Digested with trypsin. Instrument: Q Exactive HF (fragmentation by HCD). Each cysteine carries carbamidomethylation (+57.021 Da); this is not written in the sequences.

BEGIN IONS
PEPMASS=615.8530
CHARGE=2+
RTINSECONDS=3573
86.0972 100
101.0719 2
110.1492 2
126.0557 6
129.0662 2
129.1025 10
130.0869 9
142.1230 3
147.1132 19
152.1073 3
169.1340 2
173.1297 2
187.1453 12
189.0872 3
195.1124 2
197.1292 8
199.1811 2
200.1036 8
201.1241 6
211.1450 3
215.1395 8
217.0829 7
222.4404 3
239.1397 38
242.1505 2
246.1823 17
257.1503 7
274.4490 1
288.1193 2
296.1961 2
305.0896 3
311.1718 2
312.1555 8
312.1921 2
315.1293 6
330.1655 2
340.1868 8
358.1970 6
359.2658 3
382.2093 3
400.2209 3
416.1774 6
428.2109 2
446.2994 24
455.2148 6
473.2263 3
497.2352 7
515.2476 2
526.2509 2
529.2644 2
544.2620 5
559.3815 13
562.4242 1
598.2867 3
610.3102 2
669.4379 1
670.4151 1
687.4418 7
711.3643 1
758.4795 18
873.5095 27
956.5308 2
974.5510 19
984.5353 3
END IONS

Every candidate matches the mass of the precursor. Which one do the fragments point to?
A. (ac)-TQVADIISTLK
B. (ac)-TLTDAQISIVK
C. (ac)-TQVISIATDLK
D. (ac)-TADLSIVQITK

Answer: B, (ac)-TLTDAQISIVK. Matches (b and y ions) = 1 for A, 13 for B, 1 for C and 1 for D.

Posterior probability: 99%
What each peak is:
| m/z | ion |
|---|---|
| 86.10 | Imm-L/I |
| 101.07 | Imm-Q |
| 129.10 | y1-H2O |
| 130.09 | y1-NH3 |
| 147.11 | y1 |
| 173.13 | int(IS-CO) |
| 187.15 | int(LT-CO) |
| 189.09 | int(TD-CO) |
| 197.13 | int(LT-H2O) |
| 200.10 | int(AQ) |
| 201.12 | int(IS) |
| 215.14 | int(LT) |
| 217.08 | int(TD) |
| 239.14 | b2-H2O |
| 242.15 | int(QI) |
| 246.18 | y2 |
| 257.15 | b2 |
| 288.12 | int(TDA) |
| 312.16 | int(LTD-H2O) |
| 315.13 | int(DAQ) |
| 330.17 | int(LTD) |
| 340.19 | b3-H2O |
| 358.20 | b3 |
| 359.27 | y3 |
| 400.22 | int(AQIS) |
| 416.18 | int(TDAQ) |
| 446.30 | y4 |
| 455.21 | b4-H2O |
| 473.23 | b4 |
| 526.25 | b5-H2O |
| 544.26 | b5 |
| 559.38 | y5 |
| 669.44 | y6-H2O |
| 670.42 | y6-NH3 |
| 687.44 | y6 |
| 758.48 | y7 |
| 873.51 | y8 |
| 974.55 | y9 |